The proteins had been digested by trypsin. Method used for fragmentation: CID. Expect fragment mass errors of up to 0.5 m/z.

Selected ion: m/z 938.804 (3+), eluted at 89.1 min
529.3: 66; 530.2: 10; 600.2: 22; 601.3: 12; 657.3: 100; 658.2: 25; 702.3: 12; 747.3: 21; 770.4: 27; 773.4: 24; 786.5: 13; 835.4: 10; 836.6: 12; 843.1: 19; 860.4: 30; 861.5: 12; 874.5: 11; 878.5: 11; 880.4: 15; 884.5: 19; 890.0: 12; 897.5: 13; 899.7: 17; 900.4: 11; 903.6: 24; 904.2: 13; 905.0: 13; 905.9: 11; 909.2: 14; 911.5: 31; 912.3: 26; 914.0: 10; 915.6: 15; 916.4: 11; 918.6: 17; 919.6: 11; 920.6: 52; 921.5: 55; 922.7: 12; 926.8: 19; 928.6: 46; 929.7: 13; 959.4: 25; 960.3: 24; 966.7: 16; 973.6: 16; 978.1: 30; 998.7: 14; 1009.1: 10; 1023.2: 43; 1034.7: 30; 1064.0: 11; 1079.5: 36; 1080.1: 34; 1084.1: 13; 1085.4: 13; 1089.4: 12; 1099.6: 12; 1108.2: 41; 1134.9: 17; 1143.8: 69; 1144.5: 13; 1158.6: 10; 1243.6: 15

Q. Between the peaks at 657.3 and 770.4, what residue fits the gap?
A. Taking the difference yields 113.1, in agreement with leucine or isoleucine (L/I), residue mass 113.1.

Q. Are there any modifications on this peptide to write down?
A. No, nothing to report.

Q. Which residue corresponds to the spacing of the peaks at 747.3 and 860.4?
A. For a gap of 113.1, the match is leucine or isoleucine (L/I), with residue mass 113.1.

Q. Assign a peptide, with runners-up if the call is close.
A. LQDAGYVIVGNIGDQWSDILGAPEGAR
How sure: secure, 98%

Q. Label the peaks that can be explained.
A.
657.3 → y7
1143.8 → b22++
529.3 → y5
928.6 → y18++
1023.2 → b19++
1108.2 → b21++
1079.5 → b20++
1034.7 → y20++
978.1 → y19++
860.4 → b8
770.4 → y8
658.2 → y7 isotope
959.4 → b9
600.2 → y6
747.3 → b7
843.1 → y16++
966.7 → b18++
1243.6 → b12
909.2 → b17++
1084.1 → y21++
1085.4 → y11
786.5 → y15++
861.5 → b8 isotope
530.2 → y5 isotope

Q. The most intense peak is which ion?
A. At m/z 657.3: y7, corresponding to the last 7 residues (GAPEGAR), charge 1+.